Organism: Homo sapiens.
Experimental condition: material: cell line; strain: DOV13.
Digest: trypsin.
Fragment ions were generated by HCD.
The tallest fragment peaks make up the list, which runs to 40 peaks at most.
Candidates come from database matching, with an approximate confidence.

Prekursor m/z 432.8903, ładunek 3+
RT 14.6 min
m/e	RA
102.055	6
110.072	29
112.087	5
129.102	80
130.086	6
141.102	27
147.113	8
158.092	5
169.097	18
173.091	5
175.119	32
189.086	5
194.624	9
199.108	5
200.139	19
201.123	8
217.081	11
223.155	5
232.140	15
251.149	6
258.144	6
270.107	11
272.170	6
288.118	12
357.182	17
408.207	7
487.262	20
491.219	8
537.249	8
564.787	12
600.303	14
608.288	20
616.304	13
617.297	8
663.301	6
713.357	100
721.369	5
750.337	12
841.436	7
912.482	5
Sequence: PASQ(deam)AKPESQPR
Est. probability: 99%
Runners-up: none found
Mods: deamidation on Q4
Formula: C54H89N17O20
Intensity explained: 56%
Cleavages seen: 8 of 11
Observed mass: 1295.649 Da
Fragment assignments:
| m/z | ion |
|---|---|
| 713.357 | y_6 |
| 175.119 | y_1 |
| 141.102 | a_2 |
| 487.262 | y_4 |
| 200.139 | int(AK) |
| 169.097 | b_2 |
| 357.182 | y_6++ |
| 600.303 | y_11++ |
| 616.304 | y_5 |
| 288.118 | int(ASQ(deam)) |
| 564.787 | y_10++ |
| 270.107 | int(ASQ(deam)-H2O) |
| 217.081 | int(SQ(deam)) |
| 272.170 | y_2 |
| 102.055 | imm. E |
| 912.482 | y_8 |
| 189.086 | int(SQ(deam)-CO) |
| 112.087 | imm. R-NH3 |
| 158.092 | y_1-NH3 |